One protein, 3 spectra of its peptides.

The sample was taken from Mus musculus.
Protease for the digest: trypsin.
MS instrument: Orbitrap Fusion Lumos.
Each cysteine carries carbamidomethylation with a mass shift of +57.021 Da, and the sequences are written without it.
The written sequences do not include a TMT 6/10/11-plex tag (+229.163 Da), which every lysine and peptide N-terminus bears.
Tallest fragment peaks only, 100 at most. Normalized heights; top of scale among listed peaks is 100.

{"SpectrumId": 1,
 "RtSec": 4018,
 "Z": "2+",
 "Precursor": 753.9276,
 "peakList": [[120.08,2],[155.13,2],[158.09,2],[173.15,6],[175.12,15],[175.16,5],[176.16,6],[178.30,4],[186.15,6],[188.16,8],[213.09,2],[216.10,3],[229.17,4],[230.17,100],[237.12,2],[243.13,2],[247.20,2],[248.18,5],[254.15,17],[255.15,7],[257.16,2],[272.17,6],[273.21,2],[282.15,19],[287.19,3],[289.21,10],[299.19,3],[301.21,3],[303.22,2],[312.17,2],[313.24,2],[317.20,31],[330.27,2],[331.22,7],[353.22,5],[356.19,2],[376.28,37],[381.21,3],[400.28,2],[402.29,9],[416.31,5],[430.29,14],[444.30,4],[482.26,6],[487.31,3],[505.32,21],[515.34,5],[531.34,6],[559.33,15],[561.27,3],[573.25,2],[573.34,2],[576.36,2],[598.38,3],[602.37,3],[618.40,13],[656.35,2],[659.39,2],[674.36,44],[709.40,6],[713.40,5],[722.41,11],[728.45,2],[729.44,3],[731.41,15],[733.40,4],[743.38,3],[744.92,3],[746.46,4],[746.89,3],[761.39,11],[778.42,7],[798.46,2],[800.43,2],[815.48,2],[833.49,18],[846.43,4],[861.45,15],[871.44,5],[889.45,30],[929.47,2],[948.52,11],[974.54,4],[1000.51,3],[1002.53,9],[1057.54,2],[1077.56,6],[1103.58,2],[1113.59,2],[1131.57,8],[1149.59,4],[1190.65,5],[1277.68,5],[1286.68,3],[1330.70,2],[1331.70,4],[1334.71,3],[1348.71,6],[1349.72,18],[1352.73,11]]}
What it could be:
1. SLEDSQIEK (secure, 99%)
Peak identities: 230.17 is tag ion, 674.36 is b4, 376.28 is y1, 317.20 is b1, 889.45 is b6, 505.32 is y2, 833.49 is y5, 861.45 is a6, 559.33 is b3, 430.29 is b2, 618.40 is y3, 761.39 is b5, 948.52 is y6, 289.21 is a1, 1002.53 is b7, 402.29 is a2, 1131.57 is b8, 1077.56 is y7, 531.34 is a3, 871.44 is b6-H2O, 1190.65 is y8, 746.46 is y4, 733.40 is a5, 974.54 is a7, 744.92 is precursor-H2O^2+, 729.44 is y4-NH3, 216.10 is internal SQ, 743.38 is b5-H2O, 487.31 is y2-H2O, 656.35 is b4-H2O, 728.45 is y4-H2O, 1103.58 is a8, 243.13 is internal LE, 815.48 is y5-H2O

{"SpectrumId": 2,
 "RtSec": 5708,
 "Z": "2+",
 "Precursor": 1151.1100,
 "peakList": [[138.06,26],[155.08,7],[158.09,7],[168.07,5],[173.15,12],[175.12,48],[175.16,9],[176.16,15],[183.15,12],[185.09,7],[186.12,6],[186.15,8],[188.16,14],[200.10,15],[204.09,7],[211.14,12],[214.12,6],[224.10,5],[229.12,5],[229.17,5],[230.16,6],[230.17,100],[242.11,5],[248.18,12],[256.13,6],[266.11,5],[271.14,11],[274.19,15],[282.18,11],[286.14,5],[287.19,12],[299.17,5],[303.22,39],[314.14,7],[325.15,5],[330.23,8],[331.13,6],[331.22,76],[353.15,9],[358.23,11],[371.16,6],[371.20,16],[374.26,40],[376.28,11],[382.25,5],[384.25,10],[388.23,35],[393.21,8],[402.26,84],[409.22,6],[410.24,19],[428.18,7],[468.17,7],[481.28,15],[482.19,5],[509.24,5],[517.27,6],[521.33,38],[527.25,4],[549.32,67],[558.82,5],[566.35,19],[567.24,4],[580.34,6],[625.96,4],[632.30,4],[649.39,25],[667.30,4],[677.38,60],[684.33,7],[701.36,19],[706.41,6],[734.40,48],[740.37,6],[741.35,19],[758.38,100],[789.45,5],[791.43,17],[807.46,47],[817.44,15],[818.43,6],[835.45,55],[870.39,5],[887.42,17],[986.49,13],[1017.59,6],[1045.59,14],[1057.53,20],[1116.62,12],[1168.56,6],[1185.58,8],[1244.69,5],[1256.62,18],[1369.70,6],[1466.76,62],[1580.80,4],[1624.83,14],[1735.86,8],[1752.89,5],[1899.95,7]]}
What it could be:
1. TAFQGTPLAQAVEGPSENVR (secure, 99%)
Peak identities: 230.17 is tag ion, 758.38 is y7, 402.26 is b2, 331.22 is b1, 549.32 is b3, 1466.76 is y14, 677.38 is b4, 835.45 is b6, 734.40 is b5, 175.12 is y1, 807.46 is a6, 374.26 is a2, 303.22 is a1, 521.33 is a3, 388.23 is y3, 649.39 is a4, 1057.53 is y10, 410.24 is internal PLAQ, 741.35 is y7-NH3, 701.36 is y6, 1256.62 is y12, 887.42 is y8, 371.20 is y3-NH3, 817.44 is b6-H2O, 200.10 is internal AQ, 274.19 is y2, 481.28 is internal PLAQA, 1045.59 is b8, 1624.83 is y16, 986.49 is y9, 211.14 is internal PL, 1116.62 is b9, 183.15 is internal PL-CO, 271.14 is internal AQA, 282.18 is internal PLA, 384.25 is b2-H2O, 1185.58 is y11, 1735.86 is y17-NH3, 158.09 is y1-NH3, 314.14 is internal PSE, 155.08 is internal GP, 185.09 is internal PS, 684.33 is y6-NH3, 428.18 is internal PSEN, 1899.95 is y18, 1369.70 is y13, 580.34 is internal PLAQAV, 818.43 is b6-NH3, 371.16 is internal EGPS, 706.41 is a5, 1168.56 is y11-NH3, 186.12 is internal NV-CO, 517.27 is y4, 331.13 is internal SEN, 1017.59 is a8, 740.37 is y7-H2O, 256.13 is internal GTP, 214.12 is internal NV, 870.39 is y8-NH3, 242.11 is internal GPS, 224.10 is internal GPS-H2O, 299.17 is internal QAV, 1752.89 is y17, 286.14 is internal VEG, 1244.69 is b10, 229.12 is internal VE, 527.25 is internal PSENV

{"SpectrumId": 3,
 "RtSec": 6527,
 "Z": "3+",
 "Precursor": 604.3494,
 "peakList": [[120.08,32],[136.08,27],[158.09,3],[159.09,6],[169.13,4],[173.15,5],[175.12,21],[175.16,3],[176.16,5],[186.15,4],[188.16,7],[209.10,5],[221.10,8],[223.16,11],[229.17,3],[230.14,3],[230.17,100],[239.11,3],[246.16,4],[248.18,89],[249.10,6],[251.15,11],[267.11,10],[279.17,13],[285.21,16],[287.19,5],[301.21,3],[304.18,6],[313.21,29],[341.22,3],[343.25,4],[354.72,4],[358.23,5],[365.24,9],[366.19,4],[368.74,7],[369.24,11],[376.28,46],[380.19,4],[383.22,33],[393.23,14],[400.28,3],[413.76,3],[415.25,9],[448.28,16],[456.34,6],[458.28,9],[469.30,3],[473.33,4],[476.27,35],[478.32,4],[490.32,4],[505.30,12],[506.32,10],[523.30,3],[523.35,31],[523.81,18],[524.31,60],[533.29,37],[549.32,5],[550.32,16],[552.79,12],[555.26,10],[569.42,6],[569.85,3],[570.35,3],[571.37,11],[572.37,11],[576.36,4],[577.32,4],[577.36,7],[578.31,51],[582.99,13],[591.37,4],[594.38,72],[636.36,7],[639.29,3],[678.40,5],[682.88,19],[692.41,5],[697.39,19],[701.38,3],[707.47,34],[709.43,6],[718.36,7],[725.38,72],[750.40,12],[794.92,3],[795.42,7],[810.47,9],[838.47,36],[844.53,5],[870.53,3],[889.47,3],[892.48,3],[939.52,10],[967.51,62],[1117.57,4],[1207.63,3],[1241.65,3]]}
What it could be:
1. GAGYFLEHLAFK (secure, 99%)
Peak identities: 230.17 is tag ion, 725.38 is b5, 594.38 is y3, 967.51 is b7, 578.31 is b4, 376.28 is y1, 838.47 is b6, 707.47 is y4, 120.08 is imm(F), 523.35 is y2, 136.08 is imm(Y), 697.39 is a5, 550.32 is a4, 552.79 is b8^2+, 939.52 is a7, 506.32 is y2-NH3, 415.25 is b3, 810.47 is a6, 577.36 is y3-NH3, 287.19 is b1, 358.23 is b2, 844.53 is y5, 380.19 is internal LEH

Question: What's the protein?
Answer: Cytochrome b-c1 complex subunit 1, mitochondrial (Uqcrc1, Q9CZ13).

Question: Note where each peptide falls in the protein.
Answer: GAGYFLEHLAFK (88-99), SLEDSQIEK (155-163), TAFQGTPLAQAVEGPSENVR (190-209).

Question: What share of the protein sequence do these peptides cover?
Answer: 9%, that is 41 of 480 residues.